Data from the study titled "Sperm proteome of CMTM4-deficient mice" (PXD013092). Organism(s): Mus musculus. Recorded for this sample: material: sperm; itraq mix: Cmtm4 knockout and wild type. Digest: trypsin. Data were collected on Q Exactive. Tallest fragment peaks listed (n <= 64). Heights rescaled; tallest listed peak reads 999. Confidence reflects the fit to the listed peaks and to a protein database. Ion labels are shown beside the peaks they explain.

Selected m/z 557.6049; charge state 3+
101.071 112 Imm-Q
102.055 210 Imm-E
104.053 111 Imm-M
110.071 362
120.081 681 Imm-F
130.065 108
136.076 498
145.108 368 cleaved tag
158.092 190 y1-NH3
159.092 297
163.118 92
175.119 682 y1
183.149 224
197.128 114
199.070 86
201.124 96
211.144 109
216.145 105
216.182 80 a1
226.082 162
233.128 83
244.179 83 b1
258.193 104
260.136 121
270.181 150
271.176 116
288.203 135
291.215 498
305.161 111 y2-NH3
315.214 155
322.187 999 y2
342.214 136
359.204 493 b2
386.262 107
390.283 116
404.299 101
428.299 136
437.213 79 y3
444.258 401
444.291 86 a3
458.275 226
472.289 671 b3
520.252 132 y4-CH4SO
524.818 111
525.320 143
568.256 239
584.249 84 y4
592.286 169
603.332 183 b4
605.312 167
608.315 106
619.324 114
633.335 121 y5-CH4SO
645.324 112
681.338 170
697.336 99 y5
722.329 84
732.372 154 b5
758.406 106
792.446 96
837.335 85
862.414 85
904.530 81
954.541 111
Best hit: (+144.10)-VDIMENQIM(+15.99)DFR
Posterior probability: 55%
Other candidates: (+144.10)-VDIM(+15.99)ENQIMDFR, probability 45%
Positional isomers that this scan does not fully resolve.
Protein match: Glutathione S-transferase Mu 5 (Gstm5, P48774); Position in protein: 100-111; Protein's organism: Mus musculus; Precursor neutral mass: 1669.793 Da